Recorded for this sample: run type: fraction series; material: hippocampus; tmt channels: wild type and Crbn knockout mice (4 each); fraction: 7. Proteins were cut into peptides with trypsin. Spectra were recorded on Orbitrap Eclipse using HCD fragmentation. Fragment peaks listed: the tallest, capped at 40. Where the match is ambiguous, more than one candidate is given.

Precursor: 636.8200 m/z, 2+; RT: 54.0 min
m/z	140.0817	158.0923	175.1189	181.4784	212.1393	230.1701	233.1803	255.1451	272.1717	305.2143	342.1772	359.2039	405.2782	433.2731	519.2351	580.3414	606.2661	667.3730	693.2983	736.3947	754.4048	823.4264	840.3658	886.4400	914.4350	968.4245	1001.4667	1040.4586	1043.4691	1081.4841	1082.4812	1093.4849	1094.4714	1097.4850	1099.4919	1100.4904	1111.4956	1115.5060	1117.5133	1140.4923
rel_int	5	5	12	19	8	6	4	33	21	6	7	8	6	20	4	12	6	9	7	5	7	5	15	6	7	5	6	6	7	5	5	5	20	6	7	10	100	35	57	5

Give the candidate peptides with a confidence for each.
(tmtpro)-QFSSC(cam)SPR 99%

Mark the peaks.
158.0923 y1-NH3, 175.1189 y1, 255.1451 y2-NH3, 272.1717 y2, 305.2143 whole tag, 342.1772 y3-NH3, 359.2039 y3, 405.2782 a1, 433.2731 b1, 519.2351 y4, 580.3414 b2, 606.2661 y5, 667.3730 b3, 693.2983 y6, 736.3947 b4-H2O, 754.4048 b4, 840.3658 y7, 886.4400 a5, 914.4350 b5, 1001.4667 b6, 1081.4841 b7-NH3, 1082.4812 b7-NH3+i

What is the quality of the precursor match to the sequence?
Calculated m/z 636.8199 implies an error of +0.1 ppm.